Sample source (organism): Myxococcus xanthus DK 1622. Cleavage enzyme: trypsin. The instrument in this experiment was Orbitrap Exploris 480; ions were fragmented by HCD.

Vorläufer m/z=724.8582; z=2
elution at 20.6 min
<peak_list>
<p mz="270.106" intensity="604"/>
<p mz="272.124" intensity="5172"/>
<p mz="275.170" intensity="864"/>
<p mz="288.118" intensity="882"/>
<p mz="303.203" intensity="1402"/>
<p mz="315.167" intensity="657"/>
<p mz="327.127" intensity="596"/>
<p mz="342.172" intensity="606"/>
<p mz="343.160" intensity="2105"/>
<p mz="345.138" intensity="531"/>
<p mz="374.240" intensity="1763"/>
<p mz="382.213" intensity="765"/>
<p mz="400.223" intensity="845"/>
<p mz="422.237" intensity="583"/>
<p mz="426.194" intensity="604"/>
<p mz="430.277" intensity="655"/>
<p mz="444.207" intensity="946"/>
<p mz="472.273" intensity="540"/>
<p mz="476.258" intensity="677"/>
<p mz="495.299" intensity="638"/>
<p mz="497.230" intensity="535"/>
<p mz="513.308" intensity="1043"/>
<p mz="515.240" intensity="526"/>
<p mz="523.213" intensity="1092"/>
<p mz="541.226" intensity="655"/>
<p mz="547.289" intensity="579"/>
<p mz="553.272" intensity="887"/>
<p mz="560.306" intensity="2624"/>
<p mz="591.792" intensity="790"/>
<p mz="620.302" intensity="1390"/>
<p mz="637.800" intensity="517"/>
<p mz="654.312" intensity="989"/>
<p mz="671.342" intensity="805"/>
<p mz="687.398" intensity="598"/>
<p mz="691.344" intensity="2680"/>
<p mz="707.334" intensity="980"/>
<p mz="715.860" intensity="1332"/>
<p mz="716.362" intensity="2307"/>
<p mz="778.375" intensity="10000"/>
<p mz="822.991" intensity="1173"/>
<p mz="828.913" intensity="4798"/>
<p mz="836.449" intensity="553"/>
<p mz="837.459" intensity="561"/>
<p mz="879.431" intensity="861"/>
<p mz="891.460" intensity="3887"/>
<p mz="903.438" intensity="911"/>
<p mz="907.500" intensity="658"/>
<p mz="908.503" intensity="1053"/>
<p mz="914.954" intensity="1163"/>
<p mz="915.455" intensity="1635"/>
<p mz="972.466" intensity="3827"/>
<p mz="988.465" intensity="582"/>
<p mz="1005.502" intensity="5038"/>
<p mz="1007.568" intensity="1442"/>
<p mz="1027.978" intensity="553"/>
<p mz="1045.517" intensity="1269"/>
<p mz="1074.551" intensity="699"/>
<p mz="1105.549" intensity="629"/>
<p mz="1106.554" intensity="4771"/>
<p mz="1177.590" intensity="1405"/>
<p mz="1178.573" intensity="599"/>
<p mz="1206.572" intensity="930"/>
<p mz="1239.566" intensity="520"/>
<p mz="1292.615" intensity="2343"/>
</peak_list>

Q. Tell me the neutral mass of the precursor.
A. Take the m/z, subtract 1.00728, multiply what remains by 2, and you get 1447.702 Da.

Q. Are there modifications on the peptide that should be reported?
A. Modifications to report: none.

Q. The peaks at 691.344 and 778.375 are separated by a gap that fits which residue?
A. With a residue mass of 87.032, serine (S) matches the gap of 87.031.

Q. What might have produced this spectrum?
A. GVDATNLSMGEAVGK [99%]

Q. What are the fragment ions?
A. 778.375: y8, 272.124: b3, 1005.502: y10, 1106.554: y11, 891.460: y9, 691.344: y7, 560.306: y6, 1292.615: y13, 343.160: b4, 374.240: y4, 1177.590: y12, 303.203: y3, 654.312: b7-NH3, 444.207: b5, 288.118: internal-DAT, 671.342: b7, 315.167: a4, 541.226: b6-NH3, 426.194: b5-H2O, 270.106: internal-DAT-H2O, 637.800: y13-H2O^2+

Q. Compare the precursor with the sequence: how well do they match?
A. With a calculated m/z of 724.8561, the error comes to +2.9 ppm.

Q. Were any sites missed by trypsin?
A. None were missed.

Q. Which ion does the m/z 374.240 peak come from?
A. m/z 374.240 corresponds to y4, i.e. the last 4 residues (AVGK), charge 1+.

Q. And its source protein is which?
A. Peptidase, M13 (Neprilysin) family (MXAN_3440, Q1D6T6), residues 387 to 401.